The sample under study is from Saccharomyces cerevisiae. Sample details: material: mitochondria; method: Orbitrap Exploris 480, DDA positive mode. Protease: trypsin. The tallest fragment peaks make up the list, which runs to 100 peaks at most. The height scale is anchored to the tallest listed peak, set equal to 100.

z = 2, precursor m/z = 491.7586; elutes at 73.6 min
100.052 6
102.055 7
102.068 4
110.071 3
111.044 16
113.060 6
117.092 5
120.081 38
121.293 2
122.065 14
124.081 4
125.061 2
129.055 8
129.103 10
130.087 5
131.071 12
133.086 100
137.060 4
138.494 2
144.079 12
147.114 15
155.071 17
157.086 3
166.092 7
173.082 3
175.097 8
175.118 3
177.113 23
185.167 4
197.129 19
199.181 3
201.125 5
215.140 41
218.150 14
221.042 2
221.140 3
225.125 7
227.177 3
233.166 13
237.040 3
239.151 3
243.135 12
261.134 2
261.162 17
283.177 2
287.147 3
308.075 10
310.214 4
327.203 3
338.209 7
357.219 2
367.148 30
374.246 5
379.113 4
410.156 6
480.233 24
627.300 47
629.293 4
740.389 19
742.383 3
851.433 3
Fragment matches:
| m/z | ion |
|---|---|
| 147.114 | y1 +K |
| 218.150 | y2 +A |
| 367.148 | y3 +C[Methylthio] |
| 480.233 | y4 +L |
| 627.300 | y5 +F |
| 740.389 | y6 +I |
| 243.135 | b2 +EL |
| 129.103 | y1-18 |
| 130.087 | y1-17 |
| 201.125 | y2-17 |
| 225.125 | b2-18 |
| 338.209 | b3-18 |
| 102.055 | a1 |
| 215.140 | a2 |
| 199.181 | internal-LI-28 |
| 221.042 | internal-C[Methylthio]A |
| 227.177 | internal-LI |
| 233.166 | internal-IF-28 |
| 261.162 | internal-IF |
| 374.246 | internal-LIF |
| 410.156 | internal-FLC[Methylthio] |
| 120.081 | imm F |
Candidate sequences:
1. ELIFLC[Methylthio]AK (99%)
Calculated monoisotopic mass: 981.5027 Da; Bonds covered: 6 of 7; Source protein: Thiosulfate sulfurtransferase RDL2, mitochondrial (RDL2, Q08742); Precursor neutral mass: 981.503 Da; Order not fixed by the main ion series: E1-L2